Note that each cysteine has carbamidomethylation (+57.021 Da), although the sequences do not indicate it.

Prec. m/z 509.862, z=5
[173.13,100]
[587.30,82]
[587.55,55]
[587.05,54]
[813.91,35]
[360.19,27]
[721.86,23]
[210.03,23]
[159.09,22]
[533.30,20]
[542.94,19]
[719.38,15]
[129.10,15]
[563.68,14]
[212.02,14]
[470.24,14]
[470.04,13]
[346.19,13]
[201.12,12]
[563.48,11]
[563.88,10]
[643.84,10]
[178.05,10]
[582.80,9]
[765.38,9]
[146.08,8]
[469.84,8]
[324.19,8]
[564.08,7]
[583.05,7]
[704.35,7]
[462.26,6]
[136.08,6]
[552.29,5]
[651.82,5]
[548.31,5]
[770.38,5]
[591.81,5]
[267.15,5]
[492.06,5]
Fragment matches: 136.08 (imm(Y)), 159.09 (imm(W)), 173.13 (a2), 201.12 (b2), 324.19 (y6++), 462.26 (PRAH internal), 469.84 (y20^5), 470.04 (y20^5 13C), 470.24 (y8++), 533.30 (PRAHA internal), 542.94 (y14+++), 548.31 (y5), 552.29 (b10++), 582.80 (y10-H2O++), 719.38 (PRAHAW internal), 721.86 (y12++), 765.38 (y13++), 813.91 (y14++)
Assignment: SIPRAHAWPSPYKDYEVKKEGS
Match confidence: 0.90
PTMs: none
Theoretical neutral mass: 2544.2761 Da
Matched intensity: 46%
Bond coverage: 7 of 21
Species: Homo sapiens
Order taken from the database: S1-I2, P3-W8, P11-D14, Y15-E16, K18-S22

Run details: The sample originates from Homo sapiens. Recorded for this sample: genotype: wild type. The peptides under study were measured in the absence of a protease digestion step. Source instrument: Orbitrap Exploris 480.